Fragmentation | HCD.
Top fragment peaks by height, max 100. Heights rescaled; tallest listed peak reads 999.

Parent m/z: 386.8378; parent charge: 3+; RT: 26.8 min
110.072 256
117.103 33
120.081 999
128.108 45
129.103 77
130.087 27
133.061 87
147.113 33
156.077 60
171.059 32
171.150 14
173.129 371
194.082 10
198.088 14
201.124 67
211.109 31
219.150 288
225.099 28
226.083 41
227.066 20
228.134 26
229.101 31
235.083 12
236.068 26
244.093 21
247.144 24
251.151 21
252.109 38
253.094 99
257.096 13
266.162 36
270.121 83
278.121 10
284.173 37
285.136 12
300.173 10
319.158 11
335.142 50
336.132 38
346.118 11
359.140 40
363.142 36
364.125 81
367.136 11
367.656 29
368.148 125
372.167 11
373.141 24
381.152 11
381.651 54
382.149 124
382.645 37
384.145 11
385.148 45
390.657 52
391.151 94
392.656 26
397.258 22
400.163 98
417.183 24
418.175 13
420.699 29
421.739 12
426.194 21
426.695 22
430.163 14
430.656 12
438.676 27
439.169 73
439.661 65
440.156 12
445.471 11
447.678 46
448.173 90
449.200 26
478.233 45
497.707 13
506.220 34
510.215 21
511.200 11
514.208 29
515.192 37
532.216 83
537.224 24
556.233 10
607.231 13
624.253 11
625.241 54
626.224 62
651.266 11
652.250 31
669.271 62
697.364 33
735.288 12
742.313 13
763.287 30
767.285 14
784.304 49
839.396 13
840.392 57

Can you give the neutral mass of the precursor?
Neutral mass = 3 × (m/z − 1.00728) = 1157.492 Da.

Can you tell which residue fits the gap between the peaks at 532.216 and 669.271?
The residue mass of histidine (H) is 137.059, which matches the gap of 137.055.

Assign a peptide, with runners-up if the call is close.
FVQDHFDHN
Confidence: firm, 99%
Other candidates: -

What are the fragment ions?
[(110.07, "Imm-H"), (120.08, "Imm-F"), (133.06, "y1+"), (219.15, "a2+"), (228.13, "VQ internal"), (244.09, "QD internal"), (247.14, "b2+"), (252.11, "y2-H2O+"), (253.09, "y2-NH3+"), (270.12, "y2+"), (285.14, "HF internal"), (335.14, "y5++"), (367.14, "y3-H2O+"), (381.15, "QDH internal"), (384.15, "y6-NH3++"), (385.15, "y3+"), (392.66, "y6++"), (400.16, "DHF internal"), (447.68, "y7-H2O++"), (448.17, "y7-NH3++"), (497.71, "y8-NH3++"), (506.22, "y8++"), (514.21, "y4-H2O+"), (515.19, "y4-NH3+"), (532.22, "y4+"), (537.22, "HFDH internal"), (651.27, "y5-H2O+"), (652.25, "y5-NH3+"), (669.27, "y5+"), (784.30, "y6+")]